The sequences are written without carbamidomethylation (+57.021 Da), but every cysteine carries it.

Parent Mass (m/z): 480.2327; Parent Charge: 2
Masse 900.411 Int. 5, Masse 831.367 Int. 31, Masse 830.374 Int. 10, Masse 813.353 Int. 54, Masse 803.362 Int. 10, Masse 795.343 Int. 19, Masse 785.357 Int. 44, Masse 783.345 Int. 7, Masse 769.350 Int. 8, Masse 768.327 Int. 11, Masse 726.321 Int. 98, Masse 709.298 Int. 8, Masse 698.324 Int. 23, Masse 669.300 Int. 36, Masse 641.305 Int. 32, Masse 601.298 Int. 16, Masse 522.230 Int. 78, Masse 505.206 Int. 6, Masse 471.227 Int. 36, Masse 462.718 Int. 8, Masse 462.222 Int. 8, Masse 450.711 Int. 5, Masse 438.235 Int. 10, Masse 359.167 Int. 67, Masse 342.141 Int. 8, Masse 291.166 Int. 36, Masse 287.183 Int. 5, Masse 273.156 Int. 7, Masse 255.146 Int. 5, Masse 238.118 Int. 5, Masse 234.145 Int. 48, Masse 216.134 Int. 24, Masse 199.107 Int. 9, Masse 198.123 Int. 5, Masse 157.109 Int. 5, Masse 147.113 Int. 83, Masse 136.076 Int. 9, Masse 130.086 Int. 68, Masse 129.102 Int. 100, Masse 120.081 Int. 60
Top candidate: RSDYFGSK, probability 0.99
Modified residues: none
Calculated monoisotopic mass: 958.4508 Da
Precursor error: +0.0 ppm
Intensity explained: 88%
Bonds covered: 6 of 7
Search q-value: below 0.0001
Neutral mass: 958.451 Da
Peak identities: 129.102 (y1-H2O), 726.321 (b6), 147.113 (y1), 522.230 (b4), 130.086 (y1-NH3), 359.167 (b3), 120.081 (imm(F)), 813.353 (b7), 234.145 (y2), 785.357 (a7), 291.166 (y3), 471.227 (parent-H2O++), 669.300 (b5), 641.305 (a5), 216.134 (y2-H2O), 698.324 (a6), 795.343 (b7-H2O), 601.298 (y5), 438.235 (y4), 803.362 (y7), 136.076 (imm(Y)), 709.298 (b6-NH3), 342.141 (b3-NH3), 273.156 (y3-H2O), 505.206 (b4-NH3)

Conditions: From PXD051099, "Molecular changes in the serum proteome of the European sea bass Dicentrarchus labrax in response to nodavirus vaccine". Source species: Dicentrarchus labrax. Experimental condition: material: blood serum. Cleavage enzyme: trypsin. These spectra were measured on Orbitrap Exploris 480.